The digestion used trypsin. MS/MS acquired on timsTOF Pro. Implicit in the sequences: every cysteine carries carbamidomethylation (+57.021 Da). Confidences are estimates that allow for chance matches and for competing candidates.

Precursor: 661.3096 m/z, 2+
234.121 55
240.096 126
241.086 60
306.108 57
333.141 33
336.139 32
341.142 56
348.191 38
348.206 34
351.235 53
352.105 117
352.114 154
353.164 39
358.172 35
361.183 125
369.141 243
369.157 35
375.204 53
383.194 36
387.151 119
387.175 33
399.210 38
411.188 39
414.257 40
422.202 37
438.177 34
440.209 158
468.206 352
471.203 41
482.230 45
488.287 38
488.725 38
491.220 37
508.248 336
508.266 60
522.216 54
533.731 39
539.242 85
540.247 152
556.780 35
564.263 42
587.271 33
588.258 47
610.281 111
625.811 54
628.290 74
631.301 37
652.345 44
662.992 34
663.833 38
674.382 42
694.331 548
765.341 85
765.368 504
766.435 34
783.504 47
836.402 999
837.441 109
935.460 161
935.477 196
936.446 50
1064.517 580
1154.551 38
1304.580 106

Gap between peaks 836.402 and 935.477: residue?
Spacing 99.075 -> valine (V), residue mass 99.068.

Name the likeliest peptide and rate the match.
- EQEVAAWFGER	0.99

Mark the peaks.
y3 (361.183), y4 (508.248), y5 (694.331), y6 (765.368), y6²⁺ (383.194), y7 (836.402), y8 (935.477), y9 (1064.517), b3 (387.151), b6 (628.290), y4-NH3 (491.220), b2-H2O (240.096), b2-NH3 (241.086), b3-H2O (369.141), b4-H2O (468.206), b5-H2O (539.242), b6-H2O (610.281)

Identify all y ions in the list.
y3, y4, y5, y6, y7, y8 and y9.

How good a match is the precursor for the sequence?
Calculated m/z: 661.3122; error: -3.9 ppm.

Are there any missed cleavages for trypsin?
No, none.